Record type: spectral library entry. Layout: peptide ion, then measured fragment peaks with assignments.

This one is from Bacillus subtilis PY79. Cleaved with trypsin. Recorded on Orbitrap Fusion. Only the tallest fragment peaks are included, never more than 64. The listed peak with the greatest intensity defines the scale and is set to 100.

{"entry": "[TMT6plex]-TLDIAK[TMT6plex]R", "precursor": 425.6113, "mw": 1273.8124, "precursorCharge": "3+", "mzs": [110.071,112.087,116.071,120.081,144.066,158.092,175.119,176.160,178.233,188.160,201.123,230.170,248.181,249.156,259.264,287.192,303.223,313.245,331.218,349.244,376.276,377.239,386.260,388.240,416.308,429.303,444.303,447.314,459.278,472.345,472.808,473.330,487.342,497.306,507.290,515.351,525.300,541.346,543.384,558.373,558.852,559.332,586.388,603.412,672.415,692.386,692.437,716.501,743.453,760.478,849.508,849.563,888.532,924.524,941.543,942.545,958.572,960.566,987.564,1045.660,1072.719,1099.671,1274.821,1454.838], "intensities": [4,2,2,1,1,3,14,4,2,3,1,28,5,2,100,1,2,2,7,3,5,2,2,3,1,3,6,1,4,2,2,4,2,1,2,5,6,3,3,5,10,33,7,3,4,2,2,33,3,3,2,4,2,1,2,5,9,10,1,4,1,8,10,2], "ann": ["","immonium R-NH3","","","","y1-NH3+","y1+","","","","","intact tag","","","","","a1+","","b1+","","","","","","a2+","","b2+","","","","y6++","","","","","y2-NH3+","","","","","","b3+","y3-NH3+","y3+","b4+","","","y4+","b5+","","","","","","","","","","","","","","precursor+",""]}
Confidence in the match: highly likely, 95%

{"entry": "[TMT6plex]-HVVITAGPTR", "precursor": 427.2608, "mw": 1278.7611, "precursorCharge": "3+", "mzs": [110.071,120.081,136.076,145.097,158.092,167.093,170.121,175.119,176.160,184.118,188.160,193.097,195.088,199.108,225.098,230.170,248.181,256.129,259.140,259.267,262.151,285.135,291.682,315.264,316.219,317.203,339.235,344.214,356.193,367.230,373.220,376.276,399.211,401.272,413.215,430.242,433.298,438.303,445.262,466.298,473.256,484.253,501.279,509.293,537.288,537.372,546.280,558.300,565.367,586.414,602.327,610.342,638.336,643.333,715.411,921.481,963.544,965.544,1016.653,1105.693,1122.672,1244.704,1279.800,1356.797], "intensities": [23,20,7,2,2,3,2,11,8,3,4,4,3,3,4,46,32,2,3,100,2,2,3,2,4,7,9,10,7,63,6,9,4,3,9,14,2,6,8,56,11,3,17,3,7,12,4,4,24,3,23,3,5,4,11,2,2,2,3,2,8,2,3,4], "ann": ["immonium H","","","","y1-NH3+","","","y1+","","b1++","","","","PT internal","","intact tag","","GPT internal","y2-NH3+","","","","","","","","a1+","","y3-NH3+","b1+","y3+","","","","y4-NH3+","y4+","","a2+","","b2+","","y5-NH3+","y5+","","","a3+","","","b3+","","y6+","","","","y7+","","","","","","","","",""]}
Confidence in the match: almost certain, 99%

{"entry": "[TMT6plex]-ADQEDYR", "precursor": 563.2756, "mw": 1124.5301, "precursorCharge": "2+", "mzs": [107.967,110.071,136.076,149.045,150.071,150.079,150.085,150.093,150.100,150.117,150.124,150.131,150.139,150.146,158.092,167.056,175.119,176.159,178.232,188.160,206.092,216.098,229.167,230.170,248.181,257.268,259.262,261.268,273.213,301.208,321.156,338.183,342.206,364.717,376.278,405.475,416.235,433.215,447.256,453.209,460.799,475.003,496.752,499.785,508.778,509.819,522.809,527.733,531.321,544.295,571.816,591.367,645.343,649.676,673.337,693.284,710.313,716.379,788.364,950.395,967.414,969.074,1018.526,1125.540], "intensities": [17,14,16,9,3,3,5,8,6,11,9,5,5,4,4,6,18,3,23,4,3,3,5,32,23,43,51,47,3,5,8,100,4,4,4,8,29,8,7,7,6,5,6,4,4,5,9,6,7,8,4,9,6,4,9,6,17,8,85,8,34,6,11,39], "ann": ["","","immonium Y","","","","","","","","","","","","y1-NH3+","","y1+","","","","","","","intact tag","","","","","a1+","b1+","y2-NH3+","y2+","","","","","b2+","","","y3+","","","","","","","","","","b3+","","","a4+","","b4+","y5-NH3+","y5+","","b5+","","","","","precursor+"]}
Confidence in the match: highly likely, 90%